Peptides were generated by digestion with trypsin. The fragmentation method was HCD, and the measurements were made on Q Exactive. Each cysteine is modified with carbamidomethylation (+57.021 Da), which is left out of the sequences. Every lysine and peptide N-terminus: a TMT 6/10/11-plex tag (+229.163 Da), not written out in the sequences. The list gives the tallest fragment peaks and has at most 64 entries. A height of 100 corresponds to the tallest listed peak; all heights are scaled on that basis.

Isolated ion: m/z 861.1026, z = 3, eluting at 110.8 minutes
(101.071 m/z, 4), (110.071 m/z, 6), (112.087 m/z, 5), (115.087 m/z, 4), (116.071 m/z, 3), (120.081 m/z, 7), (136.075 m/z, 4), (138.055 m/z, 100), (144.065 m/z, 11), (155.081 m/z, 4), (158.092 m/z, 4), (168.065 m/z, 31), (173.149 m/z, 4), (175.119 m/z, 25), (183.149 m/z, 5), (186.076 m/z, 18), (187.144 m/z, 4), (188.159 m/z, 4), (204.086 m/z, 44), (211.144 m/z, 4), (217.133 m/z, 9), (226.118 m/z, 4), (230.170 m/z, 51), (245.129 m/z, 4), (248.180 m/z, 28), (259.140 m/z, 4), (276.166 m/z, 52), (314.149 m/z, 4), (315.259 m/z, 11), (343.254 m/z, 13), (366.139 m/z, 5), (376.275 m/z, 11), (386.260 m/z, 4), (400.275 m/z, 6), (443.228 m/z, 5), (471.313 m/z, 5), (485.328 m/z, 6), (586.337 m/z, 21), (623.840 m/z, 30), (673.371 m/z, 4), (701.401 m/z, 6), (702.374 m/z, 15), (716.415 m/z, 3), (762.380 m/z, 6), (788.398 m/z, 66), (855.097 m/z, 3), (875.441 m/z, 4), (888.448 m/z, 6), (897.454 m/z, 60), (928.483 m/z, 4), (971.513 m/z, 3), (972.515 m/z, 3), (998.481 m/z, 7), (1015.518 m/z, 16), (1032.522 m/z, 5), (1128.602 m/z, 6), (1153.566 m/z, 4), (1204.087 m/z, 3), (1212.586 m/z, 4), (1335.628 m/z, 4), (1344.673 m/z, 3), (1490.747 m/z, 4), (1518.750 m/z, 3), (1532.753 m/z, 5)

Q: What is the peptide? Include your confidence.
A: LGADSDPFSTDTLSSRPLSETR, probability 99%

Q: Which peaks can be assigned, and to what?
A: 175.119 is y1 | 276.166 is y2 | 702.374 is y6 | 623.840 is y11^2 | 897.454 is y16^2 | 998.481 is y18^2 | 343.254 is b1 | 400.275 is b2 | 471.313 is b3 | 586.337 is b4 | 673.371 is b5 | 788.398 is b6 | 1032.522 is b8 | 1335.628 is b11 | 1153.566 is b20^2 | 1204.087 is b21^2 | 158.092 is y1-NH3 | 259.140 is y2-NH3 | 928.483 is y8-NH3 | 1015.518 is y9-NH3 | 1128.602 is y10-NH3 | 1344.673 is y12-NH3 | 1532.753 is y14-NH3 | 888.448 is y16-H2O^2 | 315.259 is a1 | 855.097 is prec-H2O^3 | 183.149 is int(PL-CO) | 211.144 is int(PL) | 217.133 is int(PF-CO) | 245.129 is int(PF) | 112.087 is immonium R-NH3 | 120.081 is immonium F | 230.170 is tag ion

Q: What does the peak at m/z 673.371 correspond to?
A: The annotation at m/z 673.371 is b5, which stands for the first 5 residues (LGADS), charge 1+.

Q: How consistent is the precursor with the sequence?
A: Referenced to the computed m/z of 861.1030, the error is -0.4 ppm.

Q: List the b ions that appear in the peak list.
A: b1, b2, b3, b4, b5, b6, b8, b11, b20 and b21.

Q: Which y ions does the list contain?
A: y1, y2, y6, y11, y16 and y18.